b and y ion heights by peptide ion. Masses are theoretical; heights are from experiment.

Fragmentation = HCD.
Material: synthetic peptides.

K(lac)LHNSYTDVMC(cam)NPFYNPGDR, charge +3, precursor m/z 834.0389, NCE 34
(175.119 42) y1
(290.146 2) y2
(314.207 5) b2
(347.167 2) y3
(444.220 43) y4
(451.266 12) b3
(458.730 4) b7^2+
(483.227 15) y8^2+
(516.243 27) b8^2+
(540.249 3) y9^2+
(558.263 26) y5
(565.309 9) b4
(565.777 7) b9^2+
(652.341 8) b5
(721.326 43) y6
(815.405 13) b6
(868.395 26) y7
(916.452 4) b7
(965.448 100) y8
(1031.479 69) b8
(1079.490 26) y9
(1130.548 37) b9
(1261.588 16) b10

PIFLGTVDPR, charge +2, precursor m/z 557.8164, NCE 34
(175.119 12) y1
(211.144 23) b2
(272.172 100) y2
(358.213 18) b3
(471.297 2) b4
(528.318 1) b5
(587.315 1) y5
(629.366 1) b6
(644.336 12) y6
(757.420 8) y7
(843.461 2) b8
(904.489 18) y8
(1017.573 3) y9

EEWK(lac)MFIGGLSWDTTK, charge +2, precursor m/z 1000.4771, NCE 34
(147.113 61) y1
(248.160 11) y2
(259.092 25) b2
(349.208 26) y3
(445.172 16) b3
(464.235 19) y4
(650.314 44) y5
(737.346 42) y6
(907.452 22) y8
(964.473 100) y9
(1077.557 50) y10
(1224.626 40) y11
(1355.666 41) y12

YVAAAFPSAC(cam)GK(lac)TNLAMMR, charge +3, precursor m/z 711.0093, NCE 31
(175.119 51) y1
(254.622 2) y4^2+
(263.139 88) b2
(306.159 40) y2
(311.164 3) y5^2+
(334.176 54) b3
(405.213 25) b4
(437.200 47) y3
(476.250 37) b5
(508.237 77) y4
(518.768 2) y8^2+
(621.321 30) y5
(623.319 39) b6
(720.372 4) b7
(735.364 69) y6
(812.395 4) b15^2+
(836.412 100) y7
(878.441 6) b9
(1036.528 20) y8
(1093.549 62) y9
(1253.580 1) y10
(1295.609 3) b12

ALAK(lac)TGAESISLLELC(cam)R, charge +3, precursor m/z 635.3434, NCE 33
(175.119 100) y1
(185.128 39) b2
(256.166 15) b3
(343.198 7) b7^2+
(456.282 45) b4
(557.329 31) b5
(614.351 15) b6
(685.388 42) b7
(814.430 44) b8
(824.932 26) y14^2+
(901.463 52) b9

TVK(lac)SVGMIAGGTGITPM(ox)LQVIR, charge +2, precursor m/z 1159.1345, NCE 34
(175.119 100) y1
(288.203 34) y2
(387.271 29) y3
(401.239 70) b3
(872.502 46) y7
(1358.746 62) y13
(1429.783 61) y14

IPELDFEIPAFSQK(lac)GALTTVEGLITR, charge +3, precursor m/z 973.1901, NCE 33
(175.119 49) y1
(211.144 23) b2
(276.167 14) y2
(340.187 32) b3
(389.251 14) y3
(559.356 49) y5
(568.298 11) b5
(688.399 44) y6
(715.366 13) b6
(787.467 27) y7
(844.409 83) b7
(888.515 48) y8
(957.493 61) b8
(989.563 100) y9
(1102.647 45) y10
(1125.583 12) b10
(1173.684 21) y11
(1230.705 100) y12
(1430.821 18) y13

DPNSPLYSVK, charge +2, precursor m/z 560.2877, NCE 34
(147.113 40) y1
(213.087 24) b2
(246.181 13) y2
(327.130 17) b3
(333.213 39) y3
(353.710 9) y6^2+
(397.226 2) y7^2+
(414.162 15) b4
(496.277 36) y4
(502.774 15) y9^2+
(609.361 16) y5
(624.299 2) b6
(706.413 100) y6
(793.445 54) y7
(874.394 2) b8
(907.488 50) y8

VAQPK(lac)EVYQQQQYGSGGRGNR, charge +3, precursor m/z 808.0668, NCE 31
(171.113 11) b2
(175.119 23) y1
(299.171 7) b3
(346.183 3) y3
(363.195 1) b6^2+
(396.224 1) b4
(462.226 2) y9^2+
(526.255 2) y10^2+
(559.306 2) y5
(590.284 1) y11^2+
(596.340 1) b5
(654.314 4) y12^2+
(703.359 3) y7
(718.343 8) y13^2+
(799.875 15) y14^2+
(824.451 1) b7
(849.409 12) y15^2+
(860.420 1) b14^2+
(913.930 24) y16^2+
(1013.988 7) y17^2+
(1062.515 100) y18^2+
(1115.573 1) b9
(1124.541 1) b20^2+
(1126.544 2) y19^2+
(1162.062 2) y20^2+

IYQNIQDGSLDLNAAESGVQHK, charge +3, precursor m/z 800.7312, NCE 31
(147.113 21) y1
(277.155 53) b2
(284.172 54) y2
(284.664 1) y5^2+
(392.701 1) y7^2+
(405.213 36) b3
(412.230 27) y3
(428.220 7) y8^2+
(463.738 7) y9^2+
(511.299 10) y4
(519.256 50) b4
(520.760 9) y10^2+
(568.320 38) y5
(577.302 12) y11^2+
(632.340 36) b5
(634.815 7) y12^2+
(655.352 76) y6
(691.357 9) y13^2+
(734.873 5) y14^2+
(760.399 11) b6
(763.384 24) y15^2+
(784.395 62) y7
(820.897 30) y16^2+
(855.432 100) y8
(875.426 6) b7
(884.927 25) y17^2+
(926.469 48) y9
(932.447 5) b8
(941.469 14) y18^2+
(998.490 20) y19^2+
(1019.479 4) b9
(1040.512 63) y10
(1062.519 5) y20^2+
(1127.540 2) b21^2+
(1132.563 1) b10
(1144.051 3) y21^2+
(1153.596 28) y11
(1247.590 14) b11
(1268.623 31) y12
(1381.707 8) y13
(1468.739 4) y14
(1525.760 9) y15
(1640.787 10) y16
(1768.846 4) y17
(1881.930 1) y18

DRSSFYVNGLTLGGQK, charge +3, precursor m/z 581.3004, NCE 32
(138.089 5) y2^2+
(147.113 44) y1
(195.111 4) y4^2+
(251.653 2) y5^2+
(275.171 3) y2
(302.177 11) y6^2+
(332.193 23) y3
(359.167 4) b3
(389.214 59) y4
(428.203 13) b7^2+
(446.199 17) b4
(485.225 7) b8^2+
(502.298 33) y5
(570.278 2) b10^2+
(575.317 4) y11^2+
(593.268 81) b5
(603.346 67) y6
(648.851 4) y12^2+
(692.367 10) y13^2+
(705.854 3) b13^2+
(716.430 6) y7
(756.331 100) b6
(773.452 48) y8
(855.400 8) b7
(887.495 15) y9
(1026.464 3) b9
(1149.626 1) y11